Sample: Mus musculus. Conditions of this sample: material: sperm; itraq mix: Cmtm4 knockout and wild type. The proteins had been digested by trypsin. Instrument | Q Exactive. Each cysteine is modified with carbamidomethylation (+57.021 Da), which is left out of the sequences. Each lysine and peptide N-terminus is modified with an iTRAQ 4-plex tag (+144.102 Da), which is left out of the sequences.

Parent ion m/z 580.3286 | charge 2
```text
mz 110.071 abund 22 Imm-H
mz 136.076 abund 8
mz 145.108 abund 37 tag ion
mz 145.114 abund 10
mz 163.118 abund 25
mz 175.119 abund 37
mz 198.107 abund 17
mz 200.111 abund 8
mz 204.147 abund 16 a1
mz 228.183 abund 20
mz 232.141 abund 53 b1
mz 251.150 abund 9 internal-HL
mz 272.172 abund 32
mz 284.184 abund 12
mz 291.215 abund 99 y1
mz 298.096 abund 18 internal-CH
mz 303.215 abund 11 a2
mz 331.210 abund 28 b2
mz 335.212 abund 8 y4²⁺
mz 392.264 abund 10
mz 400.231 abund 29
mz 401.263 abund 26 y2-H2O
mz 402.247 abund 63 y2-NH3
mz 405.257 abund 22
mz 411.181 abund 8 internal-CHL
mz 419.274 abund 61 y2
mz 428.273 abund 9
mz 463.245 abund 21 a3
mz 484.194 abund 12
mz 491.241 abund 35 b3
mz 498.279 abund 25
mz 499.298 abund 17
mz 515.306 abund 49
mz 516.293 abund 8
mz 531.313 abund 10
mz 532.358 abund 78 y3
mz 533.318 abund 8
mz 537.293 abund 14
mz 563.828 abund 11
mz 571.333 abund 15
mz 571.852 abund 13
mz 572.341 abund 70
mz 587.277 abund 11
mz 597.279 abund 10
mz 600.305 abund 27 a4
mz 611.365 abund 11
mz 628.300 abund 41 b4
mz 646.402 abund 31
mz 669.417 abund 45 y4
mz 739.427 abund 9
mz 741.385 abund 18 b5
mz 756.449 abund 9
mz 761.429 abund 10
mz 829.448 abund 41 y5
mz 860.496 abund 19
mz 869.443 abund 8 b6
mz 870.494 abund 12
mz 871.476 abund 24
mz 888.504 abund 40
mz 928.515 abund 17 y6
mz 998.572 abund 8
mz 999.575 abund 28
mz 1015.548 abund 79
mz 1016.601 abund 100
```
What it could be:
* SVCHLQK (0.99)
Modifications: only the fixed ones; Elemental formula: C44[13C]6H86N14[15N]2O13S; Calculated mass: 1158.6423 Da; Backbone bonds with an ion: 6 of 6; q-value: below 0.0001; Protein's organism: Mus musculus; Stretches of unproven order: none